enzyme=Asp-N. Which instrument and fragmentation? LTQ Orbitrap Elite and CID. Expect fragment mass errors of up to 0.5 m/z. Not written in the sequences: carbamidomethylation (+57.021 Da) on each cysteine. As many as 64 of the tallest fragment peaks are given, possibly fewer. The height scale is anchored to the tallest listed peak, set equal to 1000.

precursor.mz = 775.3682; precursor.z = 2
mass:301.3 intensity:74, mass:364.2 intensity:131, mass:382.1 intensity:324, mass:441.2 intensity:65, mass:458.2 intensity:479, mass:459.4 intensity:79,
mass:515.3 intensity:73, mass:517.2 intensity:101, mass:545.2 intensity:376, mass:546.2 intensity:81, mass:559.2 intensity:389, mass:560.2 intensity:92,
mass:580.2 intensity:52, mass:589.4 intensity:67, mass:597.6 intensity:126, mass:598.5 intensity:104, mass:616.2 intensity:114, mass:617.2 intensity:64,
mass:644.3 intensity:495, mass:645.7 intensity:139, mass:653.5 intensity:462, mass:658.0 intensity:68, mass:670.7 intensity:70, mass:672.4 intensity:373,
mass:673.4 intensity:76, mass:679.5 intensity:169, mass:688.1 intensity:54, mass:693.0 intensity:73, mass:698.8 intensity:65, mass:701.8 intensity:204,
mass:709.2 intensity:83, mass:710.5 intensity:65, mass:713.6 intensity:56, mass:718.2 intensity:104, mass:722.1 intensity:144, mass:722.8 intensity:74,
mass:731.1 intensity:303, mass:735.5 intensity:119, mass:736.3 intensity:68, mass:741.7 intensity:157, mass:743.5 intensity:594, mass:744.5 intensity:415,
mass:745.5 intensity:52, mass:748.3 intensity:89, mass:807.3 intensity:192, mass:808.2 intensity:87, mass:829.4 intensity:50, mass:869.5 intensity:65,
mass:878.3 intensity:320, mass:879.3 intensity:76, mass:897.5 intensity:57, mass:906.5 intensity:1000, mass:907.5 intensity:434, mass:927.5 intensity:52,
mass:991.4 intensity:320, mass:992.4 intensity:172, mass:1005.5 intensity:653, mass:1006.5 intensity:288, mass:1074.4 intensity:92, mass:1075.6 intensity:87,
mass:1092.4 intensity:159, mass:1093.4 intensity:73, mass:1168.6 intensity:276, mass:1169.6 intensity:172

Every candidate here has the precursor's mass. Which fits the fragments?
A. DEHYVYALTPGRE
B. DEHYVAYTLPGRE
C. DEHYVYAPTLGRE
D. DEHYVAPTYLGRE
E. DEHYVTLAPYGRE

A fits best. b and y ions with a match: 17 for A, 13 for B, 13 for C, 9 for D and 10 for E.

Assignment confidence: 0.99
Labelled peaks: y4 = 458.2, y5 = 559.2, y6 = 672.4, y7 = 743.5, y8 = 906.5, y9 = 1005.5, y10 = 1168.6, y11²⁺ = 653.5, y12²⁺ = 718.2, b3 = 382.1, b4 = 545.2, b5 = 644.3, b6 = 807.3, b7 = 878.3, b8 = 991.4, b9 = 1092.4, y4-NH3 = 441.2, b3-H2O = 364.2, a4 = 517.2, a5 = 616.2, y4+i = 459.4, b4+i = 546.2, y5+i = 560.2, y6+i = 673.4, b6+i = 808.2, b7+i = 879.3, y8+i = 907.5, b8+i = 992.4, y9+i = 1006.5, b9+i = 1093.4, y10+i = 1169.6